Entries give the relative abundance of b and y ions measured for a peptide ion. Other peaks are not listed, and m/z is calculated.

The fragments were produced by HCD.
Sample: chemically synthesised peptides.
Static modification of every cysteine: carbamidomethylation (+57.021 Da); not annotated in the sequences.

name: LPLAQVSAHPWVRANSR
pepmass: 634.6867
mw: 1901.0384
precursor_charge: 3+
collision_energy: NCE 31
mz: [175.119, 211.144, 324.228, 395.265, 493.270, 523.324, 561.799, 597.318, 640.834, 690.368, 754.397, 789.916, 846.458, 894.984, 985.533]
h: [3, 38, 2, 8, 12, 6, 9, 76, 53, 54, 53, 100, 60, 12, 2]
ion: ["y1", "b2", "b3", "b4", "y8²⁺", "b5", "y9²⁺", "y10²⁺", "y11²⁺", "y12²⁺", "y13²⁺", "y14²⁺", "y15²⁺", "y16²⁺", "y8"]

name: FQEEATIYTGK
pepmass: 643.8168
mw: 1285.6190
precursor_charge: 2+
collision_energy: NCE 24
mz: [147.113, 204.134, 276.134, 305.182, 405.177, 468.245, 534.219, 570.283, 581.329, 605.257, 682.377, 706.304, 753.414, 819.388, 882.457, 1011.499, 1139.558]
h: [2, 8, 90, 12, 17, 21, 6, 13, 8, 3, 15, 2, 19, 1, 25, 100, 2]
ion: ["y1", "y2", "b2", "y3", "b3", "y4", "b4", "y10²⁺", "y5", "b5", "y6", "b6", "y7", "b7", "y8", "y9", "y10"]

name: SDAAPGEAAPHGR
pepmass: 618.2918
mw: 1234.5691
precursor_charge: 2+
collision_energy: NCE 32
mz: [203.066, 232.140, 274.103, 345.140, 369.199, 397.699, 446.225, 466.252, 481.744, 537.289, 608.326, 628.257, 737.369, 794.390, 891.443, 962.480, 1033.517]
h: [15, 3, 69, 11, 2, 2, 86, 27, 8, 10, 15, 1, 6, 18, 100, 3, 1]
ion: ["b2", "y2", "b3", "b4", "y3", "y8²⁺", "y9²⁺", "y4", "y10²⁺", "y5", "y6", "b7", "y7", "y8", "y9", "y10", "y11"]

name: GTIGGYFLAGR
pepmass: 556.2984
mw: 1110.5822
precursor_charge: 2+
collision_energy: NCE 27
mz: [159.076, 175.119, 232.140, 272.160, 303.178, 329.182, 386.203, 416.262, 477.264, 563.330, 726.393, 783.415, 840.436, 953.520]
h: [8, 3, 6, 2, 10, 5, 1, 11, 16, 26, 12, 33, 100, 12]
ion: ["b2", "y1", "y2", "b3", "y3", "b4", "b5", "y4", "y9²⁺", "y5", "y6", "y7", "y8", "y9"]

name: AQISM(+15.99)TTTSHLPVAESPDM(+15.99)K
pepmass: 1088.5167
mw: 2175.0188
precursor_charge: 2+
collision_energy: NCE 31
mz: [147.113, 200.103, 294.148, 313.187, 506.228, 593.260, 793.340, 932.427, 988.969, 989.461, 1074.488, 1102.545, 1187.573, 1239.604, 1326.636, 1383.694, 1454.731, 1583.773, 1670.805]
h: [9, 52, 61, 13, 52, 39, 17, 9, 13, 100, 26, 17, 48, 17, 13, 13, 9, 13, 13]
ion: ["y1", "b2", "y2", "b3", "y4", "y5", "y7", "y17²⁺", "y18²⁺", "y9", "b10", "y10", "b11", "y11", "y12", "b13", "b14", "b15", "b16"]

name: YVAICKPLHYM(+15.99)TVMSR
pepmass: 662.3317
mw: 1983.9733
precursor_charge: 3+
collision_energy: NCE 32
mz: [175.119, 262.151, 263.139, 334.176, 447.260, 473.265, 492.260, 520.736, 541.794, 625.805, 689.852, 740.343, 769.867, 826.409, 861.928, 862.422, 903.406, 911.462, 1040.465, 1153.549, 1250.602]
h: [8, 2, 64, 39, 2, 3, 2, 17, 3, 24, 25, 22, 50, 25, 100, 91, 28, 9, 9, 3, 39]
ion: ["y1", "y2", "b2", "b3", "b4", "b8²⁺", "y4", "y8²⁺", "b9²⁺", "y10²⁺", "y11²⁺", "y6", "y12²⁺", "y13²⁺", "y14²⁺", "b14²⁺", "y7", "y15²⁺", "y8", "y9", "y10"]

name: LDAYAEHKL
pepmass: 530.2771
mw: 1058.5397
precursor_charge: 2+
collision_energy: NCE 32
mz: [132.102, 229.118, 260.197, 299.171, 300.155, 380.703, 397.256, 416.222, 463.219, 464.730, 473.735, 526.298, 597.336, 760.399, 831.436, 928.452, 946.463]
h: [21, 100, 21, 2, 36, 14, 43, 26, 2, 5, 27, 13, 60, 49, 67, 11, 64]
ion: ["y1", "b2", "y2", "y5²⁺", "b3", "y6²⁺", "y3", "y7²⁺", "b4", "b8²⁺", "y8²⁺", "y4", "y5", "y6", "y7", "b8", "y8"]

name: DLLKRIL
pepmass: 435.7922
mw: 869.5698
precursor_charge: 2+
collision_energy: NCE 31
mz: [132.102, 229.118, 245.186, 265.195, 313.703, 321.737, 378.279, 401.287, 529.382, 626.398, 642.466, 739.482, 755.550]
h: [4, 27, 1, 3, 7, 32, 21, 18, 89, 3, 100, 1, 2]
ion: ["y1", "b2", "y2", "y4²⁺", "b5²⁺", "y5²⁺", "y6²⁺", "y3", "y4", "b5", "y5", "b6", "y6"]